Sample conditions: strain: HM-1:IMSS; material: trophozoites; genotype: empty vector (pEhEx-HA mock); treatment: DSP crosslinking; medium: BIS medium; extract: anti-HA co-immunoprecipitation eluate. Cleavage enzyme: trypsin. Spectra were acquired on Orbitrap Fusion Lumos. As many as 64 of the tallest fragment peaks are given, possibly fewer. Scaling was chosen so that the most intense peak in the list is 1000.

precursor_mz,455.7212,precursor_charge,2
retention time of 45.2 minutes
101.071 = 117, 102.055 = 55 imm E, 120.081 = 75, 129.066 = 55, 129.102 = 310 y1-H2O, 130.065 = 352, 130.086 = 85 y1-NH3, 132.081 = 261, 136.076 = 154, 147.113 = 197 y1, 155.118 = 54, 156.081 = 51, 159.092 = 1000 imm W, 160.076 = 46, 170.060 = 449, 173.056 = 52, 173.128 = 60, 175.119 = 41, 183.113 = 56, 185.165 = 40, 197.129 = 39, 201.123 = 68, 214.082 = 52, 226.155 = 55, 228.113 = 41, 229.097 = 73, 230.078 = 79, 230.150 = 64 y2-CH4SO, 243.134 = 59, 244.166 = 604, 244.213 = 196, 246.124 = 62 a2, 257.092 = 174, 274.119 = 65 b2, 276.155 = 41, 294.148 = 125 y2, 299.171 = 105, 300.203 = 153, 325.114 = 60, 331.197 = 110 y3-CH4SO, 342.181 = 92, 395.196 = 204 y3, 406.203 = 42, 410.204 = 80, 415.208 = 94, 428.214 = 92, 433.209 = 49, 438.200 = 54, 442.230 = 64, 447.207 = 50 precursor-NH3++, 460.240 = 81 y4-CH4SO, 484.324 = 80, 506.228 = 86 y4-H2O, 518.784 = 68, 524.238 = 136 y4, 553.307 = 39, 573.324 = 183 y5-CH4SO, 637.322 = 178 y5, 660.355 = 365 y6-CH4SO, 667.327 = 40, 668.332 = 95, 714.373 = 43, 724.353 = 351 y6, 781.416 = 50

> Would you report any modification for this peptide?
Yes. Modification(s): oxidation on M6.

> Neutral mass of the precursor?
It comes to 909.428 Da, via (m/z − 1.00728) × 2.

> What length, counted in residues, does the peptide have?
Peptide length = 7 residues.

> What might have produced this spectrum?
{"WSLETM(ox)K": "99%"}

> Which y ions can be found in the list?
y1, y2, y3, y4, y5 and y6.

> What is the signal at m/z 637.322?
m/z 637.322 is labelled y5, which refers to the last 5 residues (LETMK), charge 1+.

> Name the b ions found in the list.
b2.

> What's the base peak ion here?
m/z 159.092 is imm W: the immonium ion of tryptophan.